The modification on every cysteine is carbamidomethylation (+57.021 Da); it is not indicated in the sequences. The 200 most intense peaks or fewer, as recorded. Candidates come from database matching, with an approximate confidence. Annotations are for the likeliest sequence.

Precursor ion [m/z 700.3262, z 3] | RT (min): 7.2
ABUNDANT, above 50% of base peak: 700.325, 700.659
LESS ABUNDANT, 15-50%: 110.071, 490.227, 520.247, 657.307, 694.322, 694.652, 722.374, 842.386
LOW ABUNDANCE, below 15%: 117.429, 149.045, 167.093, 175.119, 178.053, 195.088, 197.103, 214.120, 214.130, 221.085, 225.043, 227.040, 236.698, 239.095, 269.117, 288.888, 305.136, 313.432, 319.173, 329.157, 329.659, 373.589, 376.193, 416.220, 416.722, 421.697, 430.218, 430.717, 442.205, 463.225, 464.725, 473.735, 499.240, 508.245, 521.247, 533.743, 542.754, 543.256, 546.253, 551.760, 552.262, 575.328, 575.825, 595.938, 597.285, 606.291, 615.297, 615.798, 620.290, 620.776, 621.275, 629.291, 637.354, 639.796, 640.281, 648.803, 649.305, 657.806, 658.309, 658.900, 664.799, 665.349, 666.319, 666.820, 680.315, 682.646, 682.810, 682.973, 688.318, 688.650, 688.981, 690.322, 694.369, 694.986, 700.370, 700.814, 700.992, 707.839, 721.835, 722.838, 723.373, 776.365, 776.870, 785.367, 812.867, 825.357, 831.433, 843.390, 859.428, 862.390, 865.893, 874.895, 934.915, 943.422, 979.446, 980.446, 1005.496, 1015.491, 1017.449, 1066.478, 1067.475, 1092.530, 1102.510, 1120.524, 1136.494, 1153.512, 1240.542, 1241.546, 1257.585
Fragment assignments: 175.12 is y(1), 319.17 is y(3), 376.19 is y(4), 463.23 is y(5), 520.25 is y(6), 657.31 is y(7), 329.16 is y(7)++, 785.37 is y(8), 842.39 is y(9), 421.70 is y(9)++, 979.45 is y(10), 490.23 is y(10)++, 1066.48 is y(11), 533.74 is y(11)++, 1153.51 is y(12), 1240.54 is y(13), 620.78 is y(13)++, 874.90 is y(19)++, 943.42 is y(20)++, 214.13 is b(2), 665.35 is b(7), 722.37 is b(8), 859.43 is b(9), 430.22 is b(9)++, 473.74 is b(10)++, 1120.52 is b(12), 1257.59 is b(13), 629.29 is b(13)++, 721.84 is b(15)++, 862.39 is b(18)++, 640.28 is y(7)-NH3, 825.36 is y(9)-NH3, 865.89 is y(19)-H2O++, 934.92 is y(20)-NH3++, 197.10 is b(2)-NH3, 167.09 is b(3)-H2O++, 464.73 is b(10)-H2O++, 1015.49 is b(11)-H2O, 508.25 is b(11)-H2O++, 1102.51 is b(12)-H2O, 551.76 is b(12)-H2O++, 620.29 is b(13)-H2O++, 648.80 is b(14)-H2O++, 637.35 is a(7), 831.43 is a(9), 1092.53 is a(12), 694.32 is precursor-H2O+++, 700.33 is precursor+++, 195.09 is internal HG, 110.07 is imm(H), 329.66 is y(7)++ isotope, 430.72 is b(9)++ isotope, 521.25 is y(6) isotope, 552.26 is b(12)-H2O++ isotope, 621.28 is y(13)++ isotope, 649.31 is b(14)-H2O++ isotope, 658.31 is y(7) isotope, 694.65 is precursor-H2O+++ isotope, 694.99 is precursor-H2O+++ 2nd isotope, 700.66 is precursor+++ isotope, 700.99 is precursor+++ 2nd isotope, 723.37 is b(8) isotope, 843.39 is y(9) isotope, 980.45 is y(10) isotope, 1067.48 is y(11) isotope, 1241.55 is y(13) isotope
Peptide matches:
1. GRHGSGLGHSSSHGQHGSGSGR | near certain
Modified residues: none
Molecular formula: C81H127N37O30
Precursor error: +0.9 ppm
Share of listed intensity explained: 76%
Bonds covered: 16 of 21
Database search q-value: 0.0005
Source protein: Hornerin (HRNR, Q86YZ3)
Protein's organism: Homo sapiens

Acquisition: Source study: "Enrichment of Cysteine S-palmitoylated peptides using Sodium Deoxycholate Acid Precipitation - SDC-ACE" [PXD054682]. The study covers Acyrthosiphon pisum and Mus musculus. Sample details: material: tissue membrane protein fraction (pooled TMT mix of six tissues); tmt channels: kidney, heart, brain, liver, brown adipose tissue, white adipose tissue (2 replicates each), tissue mixture; extract: SDC-ACE enriched de-palmitoylated peptides; method: TMTpro labelling, high pH RP fractionation, Orbitrap Exploris 480, HCD; fraction: high pH fraction 03. The protease used was trypsin. Fragmentation was carried out by HCD.